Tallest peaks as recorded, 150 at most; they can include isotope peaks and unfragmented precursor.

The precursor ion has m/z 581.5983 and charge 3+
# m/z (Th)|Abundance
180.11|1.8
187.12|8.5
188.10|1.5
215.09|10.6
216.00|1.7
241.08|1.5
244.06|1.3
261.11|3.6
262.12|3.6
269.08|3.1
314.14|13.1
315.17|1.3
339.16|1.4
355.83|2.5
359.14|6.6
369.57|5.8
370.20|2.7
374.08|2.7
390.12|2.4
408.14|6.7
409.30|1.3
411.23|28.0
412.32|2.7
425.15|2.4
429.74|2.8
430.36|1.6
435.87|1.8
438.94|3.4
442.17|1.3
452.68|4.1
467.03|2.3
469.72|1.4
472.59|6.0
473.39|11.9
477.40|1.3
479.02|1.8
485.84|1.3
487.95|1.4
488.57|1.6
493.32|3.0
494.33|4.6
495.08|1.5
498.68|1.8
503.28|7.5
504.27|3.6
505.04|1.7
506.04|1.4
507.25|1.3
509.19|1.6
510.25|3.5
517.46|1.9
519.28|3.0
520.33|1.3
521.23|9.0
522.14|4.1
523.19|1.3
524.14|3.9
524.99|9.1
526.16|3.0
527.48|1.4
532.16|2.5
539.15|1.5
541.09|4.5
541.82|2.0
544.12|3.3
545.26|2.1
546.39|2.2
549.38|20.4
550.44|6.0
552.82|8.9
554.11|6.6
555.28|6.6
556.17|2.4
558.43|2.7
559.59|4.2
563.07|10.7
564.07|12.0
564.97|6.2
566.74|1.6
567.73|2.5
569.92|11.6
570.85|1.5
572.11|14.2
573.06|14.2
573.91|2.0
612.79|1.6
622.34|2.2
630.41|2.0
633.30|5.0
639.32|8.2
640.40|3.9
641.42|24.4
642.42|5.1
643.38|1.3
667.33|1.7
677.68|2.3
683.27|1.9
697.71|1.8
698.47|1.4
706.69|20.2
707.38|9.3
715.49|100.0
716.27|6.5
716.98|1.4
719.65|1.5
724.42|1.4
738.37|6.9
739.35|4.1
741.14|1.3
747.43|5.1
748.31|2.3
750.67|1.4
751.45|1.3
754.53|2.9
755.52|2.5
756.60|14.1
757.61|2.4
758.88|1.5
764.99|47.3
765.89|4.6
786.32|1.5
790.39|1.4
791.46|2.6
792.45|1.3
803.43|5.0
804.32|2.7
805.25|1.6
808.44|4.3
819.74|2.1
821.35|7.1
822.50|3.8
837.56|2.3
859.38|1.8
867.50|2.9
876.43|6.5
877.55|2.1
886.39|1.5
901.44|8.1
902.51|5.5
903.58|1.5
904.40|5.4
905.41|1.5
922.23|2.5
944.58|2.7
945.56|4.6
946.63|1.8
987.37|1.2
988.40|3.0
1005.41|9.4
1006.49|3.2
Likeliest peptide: DVVPNNVEENNEQDK (99%)
Chemical formula: C70H111N21O31
Monoisotopic mass: 1741.7755 Da
Bond coverage: 10 of 14
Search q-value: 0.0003
Precursor neutral mass: 1741.773 Da
Assigned peaks:
y2 +DK: 262.12
y3 +Q: 390.12
y4 +E: 519.28
y5 +N: 633.30
y7 +EN: 876.43
y8 +E: 1005.41
y9^2 +V: 552.82
y12^2 +PNN: 715.49
y13^2 +V: 764.99
b2 +DV: 215.09
b3 +V: 314.14
b4 +P: 411.23
b6 +NN: 639.32
b7 +V: 738.37
b8 +E: 867.50
a2: 187.12
b4 M+1: 412.32
y4 M+1: 520.33
b6 M+1: 640.40
b7 M+1: 739.35
y7 M+1: 877.55
y8 M+1: 1006.49

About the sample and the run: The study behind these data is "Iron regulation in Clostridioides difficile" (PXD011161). Species sampled: Clostridioides difficile 050-P50-2011. Conditions of this sample: material: cells (cytoplasmic proteome); genotype: wild type; treatment: high iron; dose: 15 µM iron; time: exponential growth phase; medium: Clostridium difficile minimal medium (CDMM). The proteins were cleaved with trypsin. Instrument and fragmentation method: LTQ Orbitrap Elite, CID. Fragment tolerance: 0.5 m/z.